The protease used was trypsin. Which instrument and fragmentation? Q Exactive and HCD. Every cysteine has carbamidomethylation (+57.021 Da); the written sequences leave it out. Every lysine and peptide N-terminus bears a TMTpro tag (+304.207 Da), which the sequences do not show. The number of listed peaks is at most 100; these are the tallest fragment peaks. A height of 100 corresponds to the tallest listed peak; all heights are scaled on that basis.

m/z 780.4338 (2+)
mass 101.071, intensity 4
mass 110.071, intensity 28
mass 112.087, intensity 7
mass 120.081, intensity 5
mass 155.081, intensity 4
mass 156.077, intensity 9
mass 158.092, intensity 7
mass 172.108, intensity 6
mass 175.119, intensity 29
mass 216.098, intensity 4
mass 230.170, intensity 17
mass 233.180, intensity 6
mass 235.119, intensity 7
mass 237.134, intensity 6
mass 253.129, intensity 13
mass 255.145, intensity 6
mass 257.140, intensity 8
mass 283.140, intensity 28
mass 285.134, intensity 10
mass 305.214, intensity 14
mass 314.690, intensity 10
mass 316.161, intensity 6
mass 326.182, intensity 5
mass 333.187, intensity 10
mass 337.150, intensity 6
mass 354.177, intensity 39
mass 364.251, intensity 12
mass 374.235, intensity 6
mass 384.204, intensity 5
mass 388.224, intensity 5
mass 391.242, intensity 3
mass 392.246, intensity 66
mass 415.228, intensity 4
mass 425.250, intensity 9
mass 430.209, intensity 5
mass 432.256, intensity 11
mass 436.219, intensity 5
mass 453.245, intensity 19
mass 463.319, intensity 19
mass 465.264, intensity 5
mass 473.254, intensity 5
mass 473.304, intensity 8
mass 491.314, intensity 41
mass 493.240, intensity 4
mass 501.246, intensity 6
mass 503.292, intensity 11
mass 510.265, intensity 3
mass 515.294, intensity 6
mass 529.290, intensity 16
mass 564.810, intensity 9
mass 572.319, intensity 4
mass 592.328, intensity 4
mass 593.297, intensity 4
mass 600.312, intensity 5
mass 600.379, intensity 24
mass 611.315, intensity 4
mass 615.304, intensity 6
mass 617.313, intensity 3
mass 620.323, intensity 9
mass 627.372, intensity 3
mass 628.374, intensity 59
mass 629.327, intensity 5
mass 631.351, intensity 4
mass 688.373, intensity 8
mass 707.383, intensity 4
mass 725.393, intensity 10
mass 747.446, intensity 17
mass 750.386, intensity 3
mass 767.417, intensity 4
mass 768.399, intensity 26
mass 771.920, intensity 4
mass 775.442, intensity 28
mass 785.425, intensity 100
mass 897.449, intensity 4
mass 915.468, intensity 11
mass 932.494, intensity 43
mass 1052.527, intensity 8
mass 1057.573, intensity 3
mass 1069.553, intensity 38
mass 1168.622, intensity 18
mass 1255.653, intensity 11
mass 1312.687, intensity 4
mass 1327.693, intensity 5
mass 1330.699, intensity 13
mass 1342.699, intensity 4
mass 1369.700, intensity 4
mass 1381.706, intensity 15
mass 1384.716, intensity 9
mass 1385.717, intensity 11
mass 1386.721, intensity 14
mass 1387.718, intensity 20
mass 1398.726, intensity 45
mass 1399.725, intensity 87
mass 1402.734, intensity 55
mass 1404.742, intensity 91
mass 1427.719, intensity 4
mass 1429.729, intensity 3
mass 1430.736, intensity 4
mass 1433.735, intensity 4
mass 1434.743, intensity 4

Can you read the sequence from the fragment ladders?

The precursor sits at m/z 780.4338 with charge 2+, so the neutral mass is 1558.853 Da.

y series, read from the C-terminus, beginning at water plus a proton (19.018):
y1 175.119: +156.101 = R
y3 333.187: +158.068 = perhaps A + S, or G + T (order unknown)
y4 432.256: +99.069 = V
y5 503.292: +71.036 = A
y6 631.351: +128.059 = Q
y7 688.373: +57.022 = G
y8 785.425: +97.052 = P
y9 932.494: +147.069 = F
y10 1069.553: +137.059 = H
y11 1168.622: +99.069 = V
Beyond the last y ion, up to the whole peptide (MH+): 391.24 = S with the terminal +304.21

Series: b; read from: N-terminus; start: a proton (1.007):
b1 392.246: +391.239 = S with the terminal +304.21
b2 491.314: +99.068 = V
b3 628.374: +137.060 = H
b4 775.442: +147.068 = F
b(n) 1057.573: +282.131 = a stretch of undetermined residues

Combined: SVHFPGQAV[158.068]R. These steps give only the mass of each gap.

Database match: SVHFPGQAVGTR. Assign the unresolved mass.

Gap 158.068 -> GT (158.069)
Total: 1558.854 Da calculated, 1558.853 Da from the precursor.

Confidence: 99%
Fragment assignments: y1+ (175.12); y3+ (333.19); y4+ (432.26); y5+ (503.29); y6+ (631.35); y7+ (688.37); y8+ (785.43); y9+ (932.49); y10+ (1069.55); y11+ (1168.62); b1+ (392.25); b2+ (491.31); b3+ (628.37); b4+ (775.44); b6++ (465.26); b7+ (1057.57); b7++ (529.29); b8++ (564.81); y1-NH3+ (158.09); y3-NH3+ (316.16); y4-NH3+ (415.23); y8-H2O+ (767.42); y8-NH3+ (768.40); y9-NH3+ (915.47); y10-NH3+ (1052.53); b2-H2O+ (473.30); a1+ (364.25); a2+ (463.32); a3+ (600.38); a4+ (747.45); prec-NH3++ (771.92); internal PG (155.08); internal VH (237.13); internal HF-CO (257.14); internal PGQ (283.14); internal HF (285.13); internal PGQA (354.18); internal VHF (384.20); internal FPGQ (430.21); internal PGQAV (453.25); internal PGQAVG (510.27); immonium Q (101.07); immonium H (110.07); immonium R-NH3 (112.09); immonium F (120.08); cleaved tag (305.21)